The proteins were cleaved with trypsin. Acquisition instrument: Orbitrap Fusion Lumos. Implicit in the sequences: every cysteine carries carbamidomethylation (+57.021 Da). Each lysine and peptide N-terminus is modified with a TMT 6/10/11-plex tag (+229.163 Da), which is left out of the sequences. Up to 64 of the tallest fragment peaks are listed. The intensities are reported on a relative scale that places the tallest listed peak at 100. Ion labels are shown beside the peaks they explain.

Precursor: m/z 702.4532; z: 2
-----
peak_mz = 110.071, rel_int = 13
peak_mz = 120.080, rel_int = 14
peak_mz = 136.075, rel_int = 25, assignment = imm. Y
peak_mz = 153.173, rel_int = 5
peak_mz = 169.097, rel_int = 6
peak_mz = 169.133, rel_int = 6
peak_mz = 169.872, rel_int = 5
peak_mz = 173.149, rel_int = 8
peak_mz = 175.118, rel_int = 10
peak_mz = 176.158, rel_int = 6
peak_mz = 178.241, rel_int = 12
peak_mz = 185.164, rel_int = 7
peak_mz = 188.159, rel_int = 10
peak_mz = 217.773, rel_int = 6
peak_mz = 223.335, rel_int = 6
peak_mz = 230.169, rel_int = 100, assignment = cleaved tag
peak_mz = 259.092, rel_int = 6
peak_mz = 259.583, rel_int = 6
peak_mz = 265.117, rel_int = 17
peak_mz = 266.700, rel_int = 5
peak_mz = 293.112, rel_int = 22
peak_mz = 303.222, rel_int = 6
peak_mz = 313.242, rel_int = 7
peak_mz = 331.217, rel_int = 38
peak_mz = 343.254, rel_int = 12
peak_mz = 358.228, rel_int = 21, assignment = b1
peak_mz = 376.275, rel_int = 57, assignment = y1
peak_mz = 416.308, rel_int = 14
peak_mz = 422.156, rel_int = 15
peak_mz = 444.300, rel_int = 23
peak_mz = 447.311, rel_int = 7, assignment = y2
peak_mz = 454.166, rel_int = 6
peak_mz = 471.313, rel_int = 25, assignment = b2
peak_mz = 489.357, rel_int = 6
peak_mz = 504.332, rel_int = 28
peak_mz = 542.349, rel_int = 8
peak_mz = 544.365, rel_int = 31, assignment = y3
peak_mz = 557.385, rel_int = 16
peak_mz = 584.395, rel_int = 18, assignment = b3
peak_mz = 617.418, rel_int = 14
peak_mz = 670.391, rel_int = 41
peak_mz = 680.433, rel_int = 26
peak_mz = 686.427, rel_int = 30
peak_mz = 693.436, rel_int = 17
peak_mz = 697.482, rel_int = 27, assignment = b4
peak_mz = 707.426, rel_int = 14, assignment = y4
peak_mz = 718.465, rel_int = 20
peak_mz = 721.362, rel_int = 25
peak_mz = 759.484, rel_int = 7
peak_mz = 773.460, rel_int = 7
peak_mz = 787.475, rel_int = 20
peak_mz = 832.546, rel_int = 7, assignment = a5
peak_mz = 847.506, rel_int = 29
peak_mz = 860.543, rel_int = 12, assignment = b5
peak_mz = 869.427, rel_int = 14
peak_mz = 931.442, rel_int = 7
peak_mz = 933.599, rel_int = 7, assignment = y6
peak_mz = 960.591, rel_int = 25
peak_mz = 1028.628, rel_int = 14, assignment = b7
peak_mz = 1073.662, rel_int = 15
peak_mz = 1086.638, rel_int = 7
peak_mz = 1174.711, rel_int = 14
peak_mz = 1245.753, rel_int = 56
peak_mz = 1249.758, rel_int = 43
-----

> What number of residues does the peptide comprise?
It has 8 residues.

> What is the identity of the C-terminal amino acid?
Lysine (K)

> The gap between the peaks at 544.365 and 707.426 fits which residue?
The observed gap, 163.061, agrees with the residue mass of tyrosine (Y), 163.063.

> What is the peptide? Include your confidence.
QLLLYPAK - 95%
Further peaks fit a co-eluting peptide: TLLETLQK (2+), giving 444.300 b2, 504.332 y2, 557.385 b3, 617.418 y3, 686.427 b4, 718.465 y4, 787.475 b5, 847.506 y5, 960.591 y6